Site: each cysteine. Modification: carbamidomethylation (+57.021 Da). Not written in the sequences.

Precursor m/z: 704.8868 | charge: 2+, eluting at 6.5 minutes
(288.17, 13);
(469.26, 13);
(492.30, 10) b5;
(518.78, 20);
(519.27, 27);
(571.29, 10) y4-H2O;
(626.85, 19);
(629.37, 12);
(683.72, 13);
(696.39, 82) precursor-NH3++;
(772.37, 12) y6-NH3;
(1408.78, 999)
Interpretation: VAAIHKEAEERR (possible)
Measured neutral mass: 1407.759 Da

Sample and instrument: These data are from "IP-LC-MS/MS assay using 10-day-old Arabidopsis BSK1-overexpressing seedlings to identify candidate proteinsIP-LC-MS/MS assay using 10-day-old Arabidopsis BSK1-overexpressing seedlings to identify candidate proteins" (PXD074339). The sample was prepared from Arabidopsis thaliana. Sample conditions: material: seedlings; time: 10 days; extract: anti-GFP immunoprecipitation. Cleavage enzyme: trypsin. Fragmentation: CID; instrument: timsTOF Pro.